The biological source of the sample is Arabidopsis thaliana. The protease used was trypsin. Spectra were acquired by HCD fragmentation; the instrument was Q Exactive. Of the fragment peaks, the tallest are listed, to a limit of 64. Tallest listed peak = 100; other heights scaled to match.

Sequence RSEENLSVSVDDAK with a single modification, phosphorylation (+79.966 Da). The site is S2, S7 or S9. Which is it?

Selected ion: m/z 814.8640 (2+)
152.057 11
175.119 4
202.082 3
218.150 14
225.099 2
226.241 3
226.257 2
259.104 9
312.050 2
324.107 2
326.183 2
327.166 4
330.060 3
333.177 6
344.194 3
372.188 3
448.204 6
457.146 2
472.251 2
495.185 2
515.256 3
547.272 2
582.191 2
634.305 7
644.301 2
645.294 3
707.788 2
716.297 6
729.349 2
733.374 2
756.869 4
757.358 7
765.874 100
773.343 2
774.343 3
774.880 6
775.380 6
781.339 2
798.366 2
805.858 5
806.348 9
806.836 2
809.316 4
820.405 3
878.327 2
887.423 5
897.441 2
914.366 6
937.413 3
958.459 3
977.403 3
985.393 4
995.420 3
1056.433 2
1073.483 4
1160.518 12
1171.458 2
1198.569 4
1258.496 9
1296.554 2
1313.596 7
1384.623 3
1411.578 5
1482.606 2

What is seen for b2 at 324.107, b6 at 809.316 and y8 at 820.405 fits S2 and does not fit S7. y6 at 634.305, b6 at 809.316 and y8 at 820.405: consistent with S2, not with S9. S2 bears the modification, and the peptide is RS(+79.97)EENLSVSVDDAK.

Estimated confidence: confident, 99%
Interpreted peaks: 765.874 parent-H3PO4(2+) | 218.150 y2 | 806.348 parent-NH3(2+) | 634.305 y6 | 1313.596 b12-H3PO4 | 333.177 y3 | 448.204 y4 | 805.858 parent-H2O(2+) | 1411.578 b12 | 809.316 b6 | 1198.569 b11-H3PO4 | 820.405 y8 | 1384.623 b13-H3PO4 | 995.420 b8 | 977.403 b8-H2O | 733.374 y7 | 1296.554 b11 | 897.441 b8-H3PO4 | 324.107 b2 | 1482.606 b13 | 547.272 y5 | 644.301 y12-H2O(2+) | 582.191 b4